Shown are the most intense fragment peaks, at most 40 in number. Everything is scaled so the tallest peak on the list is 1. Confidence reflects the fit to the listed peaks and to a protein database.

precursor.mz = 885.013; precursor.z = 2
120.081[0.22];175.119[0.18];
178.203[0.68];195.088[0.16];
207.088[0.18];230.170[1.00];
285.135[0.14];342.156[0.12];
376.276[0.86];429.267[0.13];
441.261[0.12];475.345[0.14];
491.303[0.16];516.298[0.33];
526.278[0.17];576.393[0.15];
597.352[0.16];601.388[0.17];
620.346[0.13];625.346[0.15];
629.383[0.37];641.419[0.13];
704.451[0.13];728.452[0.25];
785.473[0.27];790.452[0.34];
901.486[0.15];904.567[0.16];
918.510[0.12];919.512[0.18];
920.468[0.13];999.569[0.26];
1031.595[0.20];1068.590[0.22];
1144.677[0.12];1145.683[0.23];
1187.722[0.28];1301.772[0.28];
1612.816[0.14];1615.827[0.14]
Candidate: LAFHGVLLQGLEDK[TMT6plex]
Certainty: 0.99
PTMs: a TMT 6/10/11-plex tag on K14 | Molecular formula: C79[13C]4H134N19[15N]O22 | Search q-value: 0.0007 | Source protein: Selenocysteine-specific elongation factor (Eefsec, Q9JHW4) | Position in protein: 431-444 | Taxon: Mus musculus
Fragment matches:
* 120.08 = imm(F)
* 230.17 = whole tag
* 342.16 = FHG internal
* 376.28 = y1
* 491.30 = y2
* 516.30 = y7++
* 526.28 = b5
* 597.35 = a6
* 620.35 = y3
* 625.35 = b6
* 790.45 = y5
* 901.49 = y6-NH3
* 918.51 = y6
* 1031.60 = y7
* 1144.68 = y8

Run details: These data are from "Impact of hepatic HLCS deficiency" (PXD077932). Sample from Mus musculus. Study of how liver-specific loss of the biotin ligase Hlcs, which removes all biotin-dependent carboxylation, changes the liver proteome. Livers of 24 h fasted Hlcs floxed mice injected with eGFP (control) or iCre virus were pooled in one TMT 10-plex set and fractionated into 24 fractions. The sample: run type: fraction series; material: liver; genotype: Hlcs floxed; time: 24 h fasted; tmt mix: eGFP-injected control and iCre-injected Hlcs liver knockout; fraction: 7. Protein digestion was performed with trypsin. Fragmentation: HCD; instrument: Orbitrap Fusion Lumos.